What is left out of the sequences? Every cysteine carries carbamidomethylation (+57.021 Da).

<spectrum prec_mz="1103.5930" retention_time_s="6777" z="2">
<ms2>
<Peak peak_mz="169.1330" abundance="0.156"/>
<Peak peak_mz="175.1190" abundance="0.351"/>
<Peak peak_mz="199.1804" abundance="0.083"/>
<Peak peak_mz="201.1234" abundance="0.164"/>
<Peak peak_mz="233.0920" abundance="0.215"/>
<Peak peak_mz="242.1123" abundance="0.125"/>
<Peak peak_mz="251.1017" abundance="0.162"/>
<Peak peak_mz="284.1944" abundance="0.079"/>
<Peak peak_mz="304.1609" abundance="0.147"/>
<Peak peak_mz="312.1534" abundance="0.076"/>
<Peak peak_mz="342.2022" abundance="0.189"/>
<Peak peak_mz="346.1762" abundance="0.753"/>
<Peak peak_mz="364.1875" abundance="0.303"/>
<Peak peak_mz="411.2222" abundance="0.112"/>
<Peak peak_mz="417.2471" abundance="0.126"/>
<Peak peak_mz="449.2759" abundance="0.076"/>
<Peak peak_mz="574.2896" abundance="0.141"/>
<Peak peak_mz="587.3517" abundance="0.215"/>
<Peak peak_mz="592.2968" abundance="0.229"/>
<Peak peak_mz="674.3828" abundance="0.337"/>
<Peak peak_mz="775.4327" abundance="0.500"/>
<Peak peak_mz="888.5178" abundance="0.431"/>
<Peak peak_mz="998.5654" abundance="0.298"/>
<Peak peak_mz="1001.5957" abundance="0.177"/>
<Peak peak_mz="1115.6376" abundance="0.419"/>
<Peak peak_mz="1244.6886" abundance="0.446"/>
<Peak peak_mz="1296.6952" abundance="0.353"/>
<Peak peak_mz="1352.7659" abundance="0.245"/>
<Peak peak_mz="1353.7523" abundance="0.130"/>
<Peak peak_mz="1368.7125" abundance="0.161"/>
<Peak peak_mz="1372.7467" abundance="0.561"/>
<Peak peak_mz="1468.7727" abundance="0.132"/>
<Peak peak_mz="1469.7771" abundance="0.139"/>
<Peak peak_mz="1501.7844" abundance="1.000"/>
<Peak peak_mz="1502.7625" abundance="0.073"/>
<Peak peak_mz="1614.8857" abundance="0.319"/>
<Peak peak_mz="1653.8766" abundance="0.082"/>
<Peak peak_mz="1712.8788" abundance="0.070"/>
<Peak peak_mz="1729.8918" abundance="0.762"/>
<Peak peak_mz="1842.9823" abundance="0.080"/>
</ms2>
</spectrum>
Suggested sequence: YSLIDIEQENLLTSGLIER (0.90)
Error: +8.4 ppm
Share of listed intensity explained: 78%
Bonds covered: 16 of 18
Neutral mass: 2205.171 Da
Order not fixed by the main ion series: Y1-S2, G15-L16
Labelled peaks:
175.1190 → y1
201.1234 → internal-SL
233.0920 → b2-H2O
251.1017 → b2
284.1944 → internal-GLI
304.1609 → y2
342.2022 → internal-LID
346.1762 → b3-H2O
364.1875 → b3
417.2471 → y3
574.2896 → b5-H2O
587.3517 → y5
592.2968 → b5
674.3828 → y6
775.4327 → y7
888.5178 → y8
1001.5957 → y9
1115.6376 → y10
1244.6886 → y11
1372.7467 → y12
1501.7844 → y13
1614.8857 → y14
1712.8788 → y15-NH3
1729.8918 → y15
1842.9823 → y16

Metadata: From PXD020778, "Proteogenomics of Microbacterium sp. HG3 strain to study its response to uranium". Sampled organism(s): Microbacterium sp. Sample conditions: strain: HG3. The digesting enzyme was trypsin. Instrument = Q Exactive HF.